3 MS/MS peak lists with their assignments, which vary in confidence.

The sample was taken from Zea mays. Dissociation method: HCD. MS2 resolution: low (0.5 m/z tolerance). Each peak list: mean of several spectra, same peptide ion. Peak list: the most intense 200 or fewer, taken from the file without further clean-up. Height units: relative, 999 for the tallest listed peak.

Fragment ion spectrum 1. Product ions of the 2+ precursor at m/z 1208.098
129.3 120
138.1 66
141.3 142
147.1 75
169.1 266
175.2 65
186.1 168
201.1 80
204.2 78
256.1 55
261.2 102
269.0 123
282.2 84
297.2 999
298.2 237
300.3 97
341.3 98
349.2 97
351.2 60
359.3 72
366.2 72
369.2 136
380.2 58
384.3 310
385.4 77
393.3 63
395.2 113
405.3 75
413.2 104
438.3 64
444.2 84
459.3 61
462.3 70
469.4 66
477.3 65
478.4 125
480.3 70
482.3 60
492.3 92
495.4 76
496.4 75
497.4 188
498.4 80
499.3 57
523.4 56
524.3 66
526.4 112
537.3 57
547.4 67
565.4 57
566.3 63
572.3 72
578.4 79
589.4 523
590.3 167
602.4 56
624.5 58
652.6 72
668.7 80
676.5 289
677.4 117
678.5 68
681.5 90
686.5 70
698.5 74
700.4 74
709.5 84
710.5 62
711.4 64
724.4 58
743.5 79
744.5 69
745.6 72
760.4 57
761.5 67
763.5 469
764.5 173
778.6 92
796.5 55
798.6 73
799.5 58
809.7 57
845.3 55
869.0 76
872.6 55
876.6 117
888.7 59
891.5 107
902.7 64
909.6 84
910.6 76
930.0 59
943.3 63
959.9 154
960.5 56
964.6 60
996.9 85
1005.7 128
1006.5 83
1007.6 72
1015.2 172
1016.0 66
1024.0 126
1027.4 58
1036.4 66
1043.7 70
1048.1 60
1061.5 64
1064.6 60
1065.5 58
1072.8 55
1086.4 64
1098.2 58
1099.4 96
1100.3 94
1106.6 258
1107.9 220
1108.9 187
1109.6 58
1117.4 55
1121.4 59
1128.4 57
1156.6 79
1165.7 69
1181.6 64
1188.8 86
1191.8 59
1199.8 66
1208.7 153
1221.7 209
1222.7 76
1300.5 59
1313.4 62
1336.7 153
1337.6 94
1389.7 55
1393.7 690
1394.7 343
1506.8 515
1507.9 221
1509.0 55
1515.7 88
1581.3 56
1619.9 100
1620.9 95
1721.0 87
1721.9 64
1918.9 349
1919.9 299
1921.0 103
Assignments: 147.1 y1, 261.2 y2, 405.3 y4, 492.3 y5, 589.4 y6, 676.5 y7, 763.5 y8, 876.6 y9, 1106.6 y11, 1221.7 y12, 1336.7 y13, 1393.7 y14, 1506.8 y15, 1619.9 y16, 1721.0 y17, 1918.9 y19, 1024.0 y20^2, 201.1 b2, 369.2 b4, 497.4 b5, 796.5 b8, 909.6 b9, 572.3 y6-NH3, 1015.2 y20-H2O^2, 351.2 b4-H2O, 480.3 b5-NH3, 778.6 b8-H2O, 891.5 b9-H2O, 341.3 a4, 469.4 a5, 1005.7 b10-NH3 or y10, 498.4 b5 M+1, 590.3 y6 M+1, 764.5 y8 M+1, 1222.7 y12 M+1, 1337.6 y13 M+1, 1394.7 y14 M+1, 1507.9 y15 M+1, 1620.9 y16 M+1, 1919.9 y19 M+1
Call: ISPAQPTTILGDDTEISSPSGSNK - confident
Modified residues: none
Matched intensity: 42%
Bonds covered: 18 of 23
Order taken from the database: I1-S2, P3-A4, P6-T7, T14-E15, G21-S22

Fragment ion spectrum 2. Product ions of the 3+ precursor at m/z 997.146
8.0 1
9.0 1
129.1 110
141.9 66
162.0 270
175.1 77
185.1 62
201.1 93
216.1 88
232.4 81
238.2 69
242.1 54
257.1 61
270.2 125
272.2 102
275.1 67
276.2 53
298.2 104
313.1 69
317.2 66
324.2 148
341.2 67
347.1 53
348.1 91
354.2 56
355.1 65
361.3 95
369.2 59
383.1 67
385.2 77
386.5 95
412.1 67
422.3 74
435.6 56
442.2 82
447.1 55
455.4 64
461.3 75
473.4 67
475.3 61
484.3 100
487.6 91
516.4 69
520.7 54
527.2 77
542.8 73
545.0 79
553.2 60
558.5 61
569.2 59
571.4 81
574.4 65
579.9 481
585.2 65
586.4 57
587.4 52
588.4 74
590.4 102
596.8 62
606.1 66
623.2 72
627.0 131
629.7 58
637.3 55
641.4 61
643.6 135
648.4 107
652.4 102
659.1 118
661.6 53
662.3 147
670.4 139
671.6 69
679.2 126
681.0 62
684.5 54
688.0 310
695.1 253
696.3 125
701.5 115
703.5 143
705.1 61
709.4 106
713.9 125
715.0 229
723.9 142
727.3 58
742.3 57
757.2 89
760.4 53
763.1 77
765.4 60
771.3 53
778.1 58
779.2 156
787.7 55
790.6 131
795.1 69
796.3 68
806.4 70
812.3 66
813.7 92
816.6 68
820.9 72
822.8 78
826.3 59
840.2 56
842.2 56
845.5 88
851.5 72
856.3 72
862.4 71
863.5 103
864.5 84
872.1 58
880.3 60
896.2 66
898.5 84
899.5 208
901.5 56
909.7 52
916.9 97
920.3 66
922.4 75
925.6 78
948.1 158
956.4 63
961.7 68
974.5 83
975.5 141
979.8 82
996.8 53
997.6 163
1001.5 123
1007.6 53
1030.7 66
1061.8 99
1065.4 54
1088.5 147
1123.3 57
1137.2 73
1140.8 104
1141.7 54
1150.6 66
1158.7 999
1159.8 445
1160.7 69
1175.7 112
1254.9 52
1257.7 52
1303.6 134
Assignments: 461.3 y4, 590.4 y5, 703.5 y6, 790.6 y7, 1061.8 y10, 1158.7 y11, 579.9 y11^2, 1257.7 y12, 845.5 b7, 974.5 b8, 1088.5 b9, 1175.7 b10, 1303.6 b11, 652.4 b11^2, 688.0 b12^2, 369.2 b3-H2O, 484.3 b4-NH3, 1159.8 y11 M+1
Call: KEENTENENSQAAESAVPSLASLEGEKK - probable
Modified residues: none
Matched intensity: 25%
Bonds covered: 13 of 27
Order taken from the database: K1-N7, A13-A16, S19-A21, G25-K28

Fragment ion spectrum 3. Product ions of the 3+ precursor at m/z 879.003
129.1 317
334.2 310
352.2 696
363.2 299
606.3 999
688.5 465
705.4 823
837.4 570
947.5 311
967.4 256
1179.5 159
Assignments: 363.2 y3, 606.3 y6, 705.4 y7, 1179.5 y11, 352.2 b3, 129.1 y1-H2O, 334.2 b3-H2O, 947.5 b8-H3PO4
Call: IHTWPENS[+79.9663]S[+79.9663]EDDVEMVDAGSEK - possible; or IHT[+79.9663]WPENS[+79.9663]SEDDVEMVDAGSEK - unlikely; or IHT[+79.9663]WPENSS[+79.9663]EDDVEMVDAGSEK - unlikely
Too few site-determining ions to place the modification firmly.